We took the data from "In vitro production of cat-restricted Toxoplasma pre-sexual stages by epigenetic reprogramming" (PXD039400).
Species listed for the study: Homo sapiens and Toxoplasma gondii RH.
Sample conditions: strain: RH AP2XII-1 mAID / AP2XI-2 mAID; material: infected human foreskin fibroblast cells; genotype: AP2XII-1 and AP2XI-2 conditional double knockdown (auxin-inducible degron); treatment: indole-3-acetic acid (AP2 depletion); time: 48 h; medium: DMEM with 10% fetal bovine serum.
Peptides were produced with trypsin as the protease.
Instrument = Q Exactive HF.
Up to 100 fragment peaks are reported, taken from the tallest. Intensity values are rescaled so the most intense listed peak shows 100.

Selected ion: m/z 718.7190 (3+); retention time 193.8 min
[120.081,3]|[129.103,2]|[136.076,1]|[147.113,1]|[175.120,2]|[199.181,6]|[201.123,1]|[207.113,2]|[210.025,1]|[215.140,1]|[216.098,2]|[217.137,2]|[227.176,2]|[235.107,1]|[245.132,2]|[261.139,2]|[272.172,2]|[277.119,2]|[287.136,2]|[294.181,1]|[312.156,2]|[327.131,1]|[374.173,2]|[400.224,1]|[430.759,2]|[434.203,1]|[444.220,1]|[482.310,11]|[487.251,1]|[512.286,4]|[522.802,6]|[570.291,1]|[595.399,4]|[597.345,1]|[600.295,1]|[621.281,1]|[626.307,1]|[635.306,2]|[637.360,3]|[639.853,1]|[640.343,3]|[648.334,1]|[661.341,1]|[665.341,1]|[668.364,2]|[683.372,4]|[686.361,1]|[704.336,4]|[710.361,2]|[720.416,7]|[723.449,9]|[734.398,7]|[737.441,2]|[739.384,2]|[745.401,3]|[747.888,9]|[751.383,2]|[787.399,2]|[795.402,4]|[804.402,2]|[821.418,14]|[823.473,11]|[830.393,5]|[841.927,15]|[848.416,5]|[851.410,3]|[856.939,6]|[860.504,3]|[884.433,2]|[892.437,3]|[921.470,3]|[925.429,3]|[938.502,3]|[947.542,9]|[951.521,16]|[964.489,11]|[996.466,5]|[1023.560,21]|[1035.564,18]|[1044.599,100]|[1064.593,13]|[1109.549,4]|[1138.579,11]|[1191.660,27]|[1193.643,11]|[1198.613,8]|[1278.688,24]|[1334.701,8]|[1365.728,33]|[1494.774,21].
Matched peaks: y1 +R at 175.120, y2 +P at 272.172, y4 +PL at 482.310, y5 +L at 595.399, y6 +Q at 723.449, y7 +H at 860.504, y7(2+) at 430.759, y8 +S at 947.542, y9 +P at 1044.599, y9(2+) at 522.802, y10 +F at 1191.660, y11 +S at 1278.688, y11(2+) at 639.853, y12 +S at 1365.728, y12(2+) at 683.372, y13 +E at 1494.774, y13(2+) at 747.888, y14(2+) +F at 821.418, y15(2+) +A at 856.939, y18(2+) +SGA at 964.489, b2 +LL at 227.176, y13-NH3(2+) at 739.384, a2 at 199.181, internal-LS at 201.123, internal-SF-CO at 207.113, internal-SGA at 216.098, internal-SF at 235.107, internal-FE at 277.119, internal-SGAA at 287.136, imm(F) at 120.081
Putative peptide: LLSGAAFESSFPSHQLPLPR, almost certain
PTMs: none
Theoretical neutral mass: 2153.1269 Da
Error: +3.8 ppm
Cleavages seen: 15 of 19
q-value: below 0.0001
From protein: Poly(A) binding protein, putative (BN1205_085330, V4ZJH2)
Residues: 139-158
Taxon: Toxoplasma gondii
Neutral mass: 2153.135 Da
Order taken from the database: S3-A5, P17-L18